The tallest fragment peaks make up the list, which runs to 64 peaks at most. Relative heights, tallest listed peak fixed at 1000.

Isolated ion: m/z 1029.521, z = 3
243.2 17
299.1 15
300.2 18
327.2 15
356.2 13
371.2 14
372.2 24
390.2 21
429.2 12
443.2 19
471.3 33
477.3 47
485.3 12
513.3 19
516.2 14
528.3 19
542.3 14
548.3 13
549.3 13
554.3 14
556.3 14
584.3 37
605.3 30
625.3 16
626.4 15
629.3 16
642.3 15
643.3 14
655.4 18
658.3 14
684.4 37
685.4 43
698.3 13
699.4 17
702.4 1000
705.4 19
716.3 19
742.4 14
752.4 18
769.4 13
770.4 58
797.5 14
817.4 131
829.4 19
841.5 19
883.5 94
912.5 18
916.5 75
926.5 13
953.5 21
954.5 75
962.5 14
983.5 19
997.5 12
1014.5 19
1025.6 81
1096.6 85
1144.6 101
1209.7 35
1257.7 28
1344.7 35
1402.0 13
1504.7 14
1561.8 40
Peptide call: NKEVIDAIAAAISGTAGC(+57.02)SLLDVDPGASTNR, near certain, 99%
PTMs: carbamidomethylation on C18
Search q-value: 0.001
Source protein: Formimidoyltransferase-cyclodeaminase (FTCD, A0A671YZ77)
Position in protein: 16-46
Taxon: Sparus aurata
Neutral mass: 3085.541 Da
Order not fixed by the main ion series: N1-V4, D6-A7, S13-A16, G17-C18, L21-D22, G26-A27, T29-R31
Labelled peaks: 390.2 y3, 477.3 y4, 605.3 y6, 702.4 y7, 817.4 y8, 916.5 y9, 1144.6 y11, 1257.7 y12, 1344.7 y13, 1561.8 y15, 471.3 b4, 584.3 b5, 770.4 b7, 883.5 b8, 954.5 b9, 1025.6 b10, 1096.6 b11, 1209.7 b12, 684.4 y7-H2O, 685.4 y7-NH3

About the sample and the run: The sample was taken from Sparus aurata. Conditions of this sample: material: liver (pool of three fish); time: t0 (start, 18 °C); medium: experimental feed formulation; setting: recirculating aquaculture system tanks; extract: urea/thiourea/CHAPS protein extract, filter-aided tryptic digest. Digestion enzyme: trypsin. Instrument: Q-Tof Ultima. Fragments were measured at unit resolution, so match them within 0.5 m/z.